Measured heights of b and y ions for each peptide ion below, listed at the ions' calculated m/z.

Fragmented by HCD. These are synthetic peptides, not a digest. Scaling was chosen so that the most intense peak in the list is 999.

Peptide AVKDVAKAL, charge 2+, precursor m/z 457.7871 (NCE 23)
132.102 82 y1
171.113 176 b2
203.139 268 y2
299.208 30 b3
331.234 63 y3
356.721 76 b7^2+
372.734 999 y7^2+
392.240 389 b8^2+
402.271 89 y4
414.235 162 b4
422.269 123 y8^2+
501.340 83 y5
513.303 106 b5
584.340 165 b6
616.366 313 y6
712.435 226 b7
744.461 378 y7
783.472 46 b8

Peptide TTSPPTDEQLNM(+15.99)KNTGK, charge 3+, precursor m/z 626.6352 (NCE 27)
147.113 9 y1
203.103 262 b2
204.134 17 y2
290.135 18 b3
305.182 22 y3
347.681 3 y6^2+
387.187 3 b4
404.703 12 y7^2+
419.225 31 y4
461.245 10 y8^2+
525.274 7 y9^2+
547.320 16 y5
585.288 7 b6
589.795 22 y10^2+
647.309 19 y11^2+
694.355 12 y6
697.833 64 y12^2+
746.359 739 y13^2+
787.362 12 b14^2+
794.885 999 y14^2+
808.398 34 y7
838.401 981 y15^2+
888.925 29 y16^2+
921.482 18 y8
1049.541 8 y9
1178.583 18 y10
1293.610 5 y11
1394.658 5 y12
1491.711 23 y13

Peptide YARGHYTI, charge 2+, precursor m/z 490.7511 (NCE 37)
132.102 79 y1
233.150 178 y2
235.108 9 b2
293.148 245 b5^2+
374.680 100 b6^2+
391.209 70 b3
425.204 61 b7^2+
448.230 57 b4
585.289 999 b5
746.394 12 y6
748.353 80 b6
817.432 28 y7
849.400 12 b7

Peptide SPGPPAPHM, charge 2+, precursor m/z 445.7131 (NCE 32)
150.058 873 y1
185.092 387 b2
242.114 127 b3
287.117 168 y2
325.160 568 y6^2+
339.166 60 b4
384.170 999 y3
402.197 166 y8^2+
436.219 110 b5
455.207 78 y4
507.256 89 b6
552.260 687 y5
649.313 468 y6
706.334 501 y7

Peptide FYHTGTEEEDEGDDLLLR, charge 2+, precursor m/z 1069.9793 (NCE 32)
175.119 286 y1
288.203 80 y2
311.139 19 b2
401.287 50 y3
448.198 999 b3
514.371 582 y4
549.246 218 b4
606.267 57 b5
629.398 422 y5
707.315 60 b6
744.425 31 y6
801.446 223 y7
813.297 34 b14^2+
836.357 57 b7
846.384 19 y15^2+
914.913 875 y16^2+
930.489 456 y8
965.400 79 b8
996.445 82 y17^2+
1045.516 207 y9
1094.443 41 b9
1174.559 203 y10
1209.469 62 b10
1303.601 273 y11
1338.512 26 b11
1432.644 194 y12
1510.560 32 b13
1533.692 163 y13
1590.713 681 y14
1625.587 48 b14
1691.761 591 y15
1828.820 47 y16

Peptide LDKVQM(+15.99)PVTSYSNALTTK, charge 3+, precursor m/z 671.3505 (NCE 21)
147.113 90 y1
229.118 75 b2
366.191 74 b6^2+
414.718 133 b7^2+
449.237 113 y8^2+
464.252 746 b8^2+
514.776 320 b9^2+
543.277 280 y10^2+
584.340 118 b5
639.824 310 b11^2+
641.338 397 y12^2+
714.856 114 y13^2+
731.376 336 b6
734.404 320 y7
775.880 99 b14^2+
897.468 252 y8
984.500 468 y9
1085.547 999 y10

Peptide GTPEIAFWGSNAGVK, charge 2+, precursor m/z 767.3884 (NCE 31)
147.113 130 y1
159.076 96 b2
246.181 49 y2
256.129 37 b3
303.203 113 y3
374.240 195 y4
385.172 268 b4
483.246 49 y9^2+
488.283 44 y5
498.256 113 b5
569.293 107 b6
575.306 82 y11^2+
575.315 82 y6
632.336 933 y7
688.354 175 y13^2+
818.416 999 y8
902.441 65 b8
965.484 820 y9
1036.521 849 y10
1149.605 213 y11
1278.648 77 y12
1375.700 43 y13

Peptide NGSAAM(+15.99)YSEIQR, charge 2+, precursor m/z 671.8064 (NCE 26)
172.072 278 b2
175.119 176 y1
259.104 111 b3
303.178 164 y2
471.721 97 y7^2+
507.240 146 y8^2+
586.274 120 y10^2+
632.336 569 y5
795.400 991 y6
942.435 888 y7
1013.472 999 y8
1084.509 509 y9

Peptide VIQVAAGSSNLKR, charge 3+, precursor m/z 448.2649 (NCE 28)
175.119 138 y1
213.160 416 b2
265.674 4 y4^2+
303.214 53 y2
309.190 26 y5^2+
341.218 292 b3
352.706 81 y6^2+
381.217 447 y7^2+
416.298 41 y3
416.735 656 y8^2+
440.287 35 b4
452.254 999 y9^2+
501.788 736 y10^2+
511.324 11 b5
530.341 96 y4
565.817 709 y11^2+
617.373 138 y5
622.359 153 y12^2+
704.405 119 y6
761.426 478 y7
832.464 362 y8
903.501 618 y9
1002.569 62 y10